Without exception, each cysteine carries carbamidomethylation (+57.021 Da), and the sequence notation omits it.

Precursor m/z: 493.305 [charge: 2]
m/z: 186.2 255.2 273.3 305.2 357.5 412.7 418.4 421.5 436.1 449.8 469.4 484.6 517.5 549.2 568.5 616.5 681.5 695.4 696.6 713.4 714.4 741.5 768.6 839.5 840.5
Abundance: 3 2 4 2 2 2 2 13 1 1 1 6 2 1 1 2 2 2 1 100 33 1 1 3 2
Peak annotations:
255.2 → b3-H2O
273.3 → b3
305.2 → y3
418.4 → y4
421.5 → y8++
469.4 → b5
484.6 → parent-H2O++
517.5 → y5
681.5 → b7
695.4 → y7-H2O
713.4 → y7
714.4 → y7 isotope
768.6 → b8
839.5 → b9
840.5 → b9 isotope
Interpretation: SGKPVVLSAK
Assignment confidence: 0.99
PTMs: none
Calculated mass: 984.5968 Da
Share of listed intensity explained: 92%
Observed mass: 984.595 Da

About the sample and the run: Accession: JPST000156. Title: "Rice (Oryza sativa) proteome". Species sampled: Oryza sativa. Sample details: material: undifferentiated cultured cells; extract: tryptic digest. The protease here was trypsin. Acquisition instrument: LTQ Orbitrap. Fragment masses are of low resolution, good to about 0.5 m/z.